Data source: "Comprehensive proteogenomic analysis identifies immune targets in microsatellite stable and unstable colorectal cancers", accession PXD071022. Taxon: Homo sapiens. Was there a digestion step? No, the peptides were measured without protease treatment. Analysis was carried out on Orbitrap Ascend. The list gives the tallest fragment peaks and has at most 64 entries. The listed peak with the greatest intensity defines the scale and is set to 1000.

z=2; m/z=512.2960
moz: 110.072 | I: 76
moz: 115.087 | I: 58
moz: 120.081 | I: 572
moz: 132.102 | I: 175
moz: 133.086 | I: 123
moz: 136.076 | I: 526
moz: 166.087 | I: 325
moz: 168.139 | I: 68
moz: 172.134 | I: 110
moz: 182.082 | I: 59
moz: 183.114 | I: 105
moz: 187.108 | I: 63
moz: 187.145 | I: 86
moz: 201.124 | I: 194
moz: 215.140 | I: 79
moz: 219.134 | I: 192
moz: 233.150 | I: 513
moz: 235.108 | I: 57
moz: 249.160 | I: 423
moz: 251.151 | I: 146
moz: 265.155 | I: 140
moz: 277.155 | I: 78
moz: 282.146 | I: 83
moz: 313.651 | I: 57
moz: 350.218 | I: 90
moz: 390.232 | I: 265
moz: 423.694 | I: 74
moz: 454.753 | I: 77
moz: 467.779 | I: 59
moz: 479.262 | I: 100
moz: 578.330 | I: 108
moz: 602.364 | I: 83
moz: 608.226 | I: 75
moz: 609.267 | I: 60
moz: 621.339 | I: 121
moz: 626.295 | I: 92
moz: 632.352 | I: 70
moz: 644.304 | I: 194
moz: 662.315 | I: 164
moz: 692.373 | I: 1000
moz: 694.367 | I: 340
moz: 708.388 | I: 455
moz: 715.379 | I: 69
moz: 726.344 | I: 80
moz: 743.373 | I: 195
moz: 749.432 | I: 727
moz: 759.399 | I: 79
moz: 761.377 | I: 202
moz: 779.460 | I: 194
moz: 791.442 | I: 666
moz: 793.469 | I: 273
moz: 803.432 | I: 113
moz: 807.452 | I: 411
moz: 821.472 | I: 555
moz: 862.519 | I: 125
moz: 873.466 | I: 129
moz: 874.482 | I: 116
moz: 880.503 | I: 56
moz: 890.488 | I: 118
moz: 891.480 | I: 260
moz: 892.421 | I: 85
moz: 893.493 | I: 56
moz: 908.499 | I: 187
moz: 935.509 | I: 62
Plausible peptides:
* LHVDGVAVTL 0.99
Molecular formula: C46H78N12O14; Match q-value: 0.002; Protein match: Tyrosine-protein kinase JAK3 (JAK3, P52333); Position in protein: 462-471; Taxon: Homo sapiens; Precursor neutral mass: 1022.577 Da; Stretches of unproven order: L1-H2, D4-V6
What each peak is:
- imm. H, 110.072
- y1, 132.102
- y2-H2O, 215.140
- y2, 233.150
- b2, 251.151
- b3, 350.218
- b6, 621.339
- b7, 692.373
- b8, 791.442
- b9-H2O, 874.482